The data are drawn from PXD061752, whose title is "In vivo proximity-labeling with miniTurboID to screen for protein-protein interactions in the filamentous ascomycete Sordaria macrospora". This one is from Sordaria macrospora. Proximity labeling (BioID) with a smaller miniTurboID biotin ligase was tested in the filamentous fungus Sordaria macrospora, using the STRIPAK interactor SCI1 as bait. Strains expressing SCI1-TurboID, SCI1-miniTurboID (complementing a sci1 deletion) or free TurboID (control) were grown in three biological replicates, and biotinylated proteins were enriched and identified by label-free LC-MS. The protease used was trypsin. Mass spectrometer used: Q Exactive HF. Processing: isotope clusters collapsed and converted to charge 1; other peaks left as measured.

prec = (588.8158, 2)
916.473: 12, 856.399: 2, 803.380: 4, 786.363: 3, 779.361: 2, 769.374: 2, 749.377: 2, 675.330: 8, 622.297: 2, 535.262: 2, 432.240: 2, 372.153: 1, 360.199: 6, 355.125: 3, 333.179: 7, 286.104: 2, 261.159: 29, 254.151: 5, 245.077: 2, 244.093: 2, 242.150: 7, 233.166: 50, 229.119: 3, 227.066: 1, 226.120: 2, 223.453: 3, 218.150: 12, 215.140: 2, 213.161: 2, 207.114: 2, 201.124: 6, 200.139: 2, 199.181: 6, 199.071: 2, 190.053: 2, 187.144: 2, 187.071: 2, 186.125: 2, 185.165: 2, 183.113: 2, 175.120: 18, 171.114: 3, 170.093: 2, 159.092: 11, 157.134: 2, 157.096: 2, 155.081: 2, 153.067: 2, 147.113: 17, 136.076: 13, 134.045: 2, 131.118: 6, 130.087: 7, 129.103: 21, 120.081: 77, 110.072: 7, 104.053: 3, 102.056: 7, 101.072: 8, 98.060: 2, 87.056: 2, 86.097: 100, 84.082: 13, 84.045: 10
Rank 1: FLLQDQVDAK (99%)
Molecular formula: C53H85N13O17
Monoisotopic mass: 1175.6186 Da
Precursor mass error: -1.4 ppm
Share of listed intensity explained: 73%
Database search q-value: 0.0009
From protein: Uncharacterized protein (SMACR_06902, A0A8S8ZYG8)
Residues: 709-718
Organism: Sordaria macrospora
Observed mass: 1175.617 Da
Order not shown by the fragments: F1-L2, L3-Q4, D5-Q6
Peak assignments: 84.045 [Imm-Q-NH3] | 84.082 [Imm-K-NH3] | 86.097 [Imm-L/I] | 101.072 [Imm-Q] | 120.081 [Imm-F] | 129.103 [y1-H2O+] | 130.087 [y1-NH3+] | 147.113 [y1+] | 187.071 [internal DA] | 200.139 [y2-H2O+] | 201.124 [y2-NH3+] | 218.150 [y2+] | 233.166 [a2+] | 242.150 [internal LQ] | 244.093 [internal QD] | 261.159 [b2+] | 333.179 [y3+] | 372.153 [internal QDQ] | 432.240 [y4+] | 675.330 [y6+] | 786.363 [y7-NH3+] | 916.473 [y8+]